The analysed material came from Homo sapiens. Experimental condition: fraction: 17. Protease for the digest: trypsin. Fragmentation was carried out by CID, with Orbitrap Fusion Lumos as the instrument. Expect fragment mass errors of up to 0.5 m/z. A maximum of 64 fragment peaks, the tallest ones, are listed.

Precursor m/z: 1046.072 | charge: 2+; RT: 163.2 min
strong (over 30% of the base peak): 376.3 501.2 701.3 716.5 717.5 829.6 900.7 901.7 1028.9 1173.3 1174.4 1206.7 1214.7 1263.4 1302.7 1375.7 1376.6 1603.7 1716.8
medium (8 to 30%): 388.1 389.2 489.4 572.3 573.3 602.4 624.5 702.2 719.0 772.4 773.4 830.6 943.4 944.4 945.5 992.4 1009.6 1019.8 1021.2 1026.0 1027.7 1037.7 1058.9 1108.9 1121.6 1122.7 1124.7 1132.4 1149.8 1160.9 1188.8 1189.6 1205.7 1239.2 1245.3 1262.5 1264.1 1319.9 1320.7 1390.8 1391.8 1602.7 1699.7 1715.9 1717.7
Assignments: [(376.3, "y1+"), (388.1, "b3+"), (489.4, "y2+"), (501.2, "b4+"), (572.3, "b5+"), (602.4, "y3+"), (701.3, "b6+"), (702.2, "b6+ isotope"), (716.5, "y4+"), (772.4, "b7+"), (829.6, "y5+"), (900.7, "y6+"), (943.4, "b9+"), (944.4, "b9+ isotope"), (1188.8, "y9-NH3+"), (1205.7, "y9+"), (1262.5, "b12+"), (1319.9, "y10+"), (1375.7, "b13+"), (1390.8, "y11+"), (1602.7, "b15+"), (1715.9, "b16+")]
Possible sequences:
* [Acetyl]-MDVLAEANGTFALNLLK[TMT6plex]	very strong
Mods: acetylation on the N-terminus and a TMT 6/10/11-plex tag on K17 | Theoretical neutral mass: 2090.1285 Da | Explained intensity: 36% | Cleavages seen: 13 of 16 | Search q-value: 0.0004 | From protein: Serpin B6 (SERPINB6, P35237) | Position in protein: 1-17 | Measured neutral mass: 2090.129 Da | Order taken from the database: M1-V3, T10-F11